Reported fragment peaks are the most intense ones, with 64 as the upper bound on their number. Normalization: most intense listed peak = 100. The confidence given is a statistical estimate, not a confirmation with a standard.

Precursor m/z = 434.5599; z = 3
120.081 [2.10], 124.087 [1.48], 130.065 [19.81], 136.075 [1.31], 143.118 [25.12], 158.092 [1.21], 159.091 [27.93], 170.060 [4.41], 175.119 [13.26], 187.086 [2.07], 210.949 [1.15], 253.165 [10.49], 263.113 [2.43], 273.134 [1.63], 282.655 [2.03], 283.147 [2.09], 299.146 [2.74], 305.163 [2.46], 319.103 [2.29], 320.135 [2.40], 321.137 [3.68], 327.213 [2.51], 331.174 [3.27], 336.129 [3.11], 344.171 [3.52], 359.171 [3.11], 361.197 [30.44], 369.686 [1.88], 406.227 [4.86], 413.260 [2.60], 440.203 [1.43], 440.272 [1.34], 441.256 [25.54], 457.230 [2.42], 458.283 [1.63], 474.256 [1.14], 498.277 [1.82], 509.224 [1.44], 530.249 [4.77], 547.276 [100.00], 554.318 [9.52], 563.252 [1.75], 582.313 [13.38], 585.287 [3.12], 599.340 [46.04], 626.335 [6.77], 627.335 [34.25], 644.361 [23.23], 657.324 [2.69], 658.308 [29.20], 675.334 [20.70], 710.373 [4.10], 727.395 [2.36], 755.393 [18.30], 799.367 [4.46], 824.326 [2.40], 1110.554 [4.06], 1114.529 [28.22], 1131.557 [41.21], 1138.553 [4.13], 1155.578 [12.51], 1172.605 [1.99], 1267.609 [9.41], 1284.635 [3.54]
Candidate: [Carbamidomethyl]-LRNWQWWR
Match probability: 85%
Share of listed intensity explained: 72%
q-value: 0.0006
Precursor neutral mass: 1300.658 Da
Peak assignments:
175.12 y1
361.20 y2
547.28 y3
675.33 y4
1131.56 y7
327.21 b2
441.26 b3
627.34 b4
755.39 b5
158.09 y1-17
344.17 y2-17
530.25 y3-17
657.32 y4-18
658.31 y4-17
1114.53 y7-17
305.16 b4-18^2+
369.69 b5-17^2+
143.12 a1
413.26 a3
599.34 a4
727.40 a5
457.23 int(RNW)
585.29 int(RNWQ)
159.09 immonium W

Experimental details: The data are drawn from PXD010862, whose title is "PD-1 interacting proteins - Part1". Sample origin: Mus musculus. The study identifies proteins interacting with the coinhibitory receptor PD-1 in primary mouse CD4+ effector T cells by affinity purification of endogenously Twin-Strep-tagged PD-1 followed by mass spectrometry. Cells from PD-1-OST knock-in mice and from wild-type control mice were left unstimulated or treated with pervanadate for 2, 5 or 15 min, in three independent biological replicates. Sample conditions: material: CD4+ effector T cells; extract: Strep-Tactin affinity purification of PD-1 complexes. The protease used was trypsin. Which instrument? Orbitrap Fusion Lumos. Where isotope peaks gave a fragment's charge, it was converted to its singly charged m/z.